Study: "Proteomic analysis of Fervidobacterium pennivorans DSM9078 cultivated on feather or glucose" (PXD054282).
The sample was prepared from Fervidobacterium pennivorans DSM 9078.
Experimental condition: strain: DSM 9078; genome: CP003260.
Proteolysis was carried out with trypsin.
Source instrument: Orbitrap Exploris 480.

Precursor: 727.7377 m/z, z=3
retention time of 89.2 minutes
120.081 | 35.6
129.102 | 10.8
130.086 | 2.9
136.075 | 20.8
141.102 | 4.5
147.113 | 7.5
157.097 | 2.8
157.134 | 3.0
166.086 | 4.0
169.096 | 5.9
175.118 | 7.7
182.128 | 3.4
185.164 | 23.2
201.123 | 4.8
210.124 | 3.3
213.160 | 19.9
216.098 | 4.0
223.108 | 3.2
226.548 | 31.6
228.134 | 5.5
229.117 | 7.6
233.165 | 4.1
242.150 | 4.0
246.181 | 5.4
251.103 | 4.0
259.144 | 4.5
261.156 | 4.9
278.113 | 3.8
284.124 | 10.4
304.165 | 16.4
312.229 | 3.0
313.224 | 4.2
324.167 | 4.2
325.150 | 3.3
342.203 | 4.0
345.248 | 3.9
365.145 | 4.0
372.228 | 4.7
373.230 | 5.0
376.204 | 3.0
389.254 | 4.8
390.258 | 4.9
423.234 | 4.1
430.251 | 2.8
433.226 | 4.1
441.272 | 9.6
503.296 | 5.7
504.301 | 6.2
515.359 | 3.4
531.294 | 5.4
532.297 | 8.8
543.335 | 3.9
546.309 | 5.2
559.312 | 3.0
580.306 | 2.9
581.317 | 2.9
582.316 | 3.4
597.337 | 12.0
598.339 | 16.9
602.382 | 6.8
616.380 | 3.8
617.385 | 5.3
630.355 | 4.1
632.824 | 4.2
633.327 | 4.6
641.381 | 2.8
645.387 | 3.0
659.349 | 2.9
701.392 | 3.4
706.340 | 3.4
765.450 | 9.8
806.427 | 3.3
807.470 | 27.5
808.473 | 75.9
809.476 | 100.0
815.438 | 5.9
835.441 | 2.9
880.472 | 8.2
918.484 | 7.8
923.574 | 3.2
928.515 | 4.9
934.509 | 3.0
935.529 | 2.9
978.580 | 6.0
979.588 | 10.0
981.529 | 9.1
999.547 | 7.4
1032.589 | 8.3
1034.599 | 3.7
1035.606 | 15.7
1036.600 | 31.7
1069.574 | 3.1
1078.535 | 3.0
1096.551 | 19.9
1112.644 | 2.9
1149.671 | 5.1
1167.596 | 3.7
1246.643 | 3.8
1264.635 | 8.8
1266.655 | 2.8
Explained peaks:
981.529 → y10-H2O
175.118 → y1
999.547 → y10
815.438 → y8
928.515 → y9
630.355 → y6
242.150 → b2
701.392 → y7
1069.574 → b10
559.312 → y5
1112.644 → y11
Peptide: IQNVASQTNLLALNAAIEAAR (confidence 90%)
Mods: none; Calculated monoisotopic mass: 2180.1913 Da; Error: -0.0 ppm; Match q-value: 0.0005; Protein: Methyl-accepting chemotaxis protein (Ferpe_0173, H9U9Y1); Position in protein: 589-609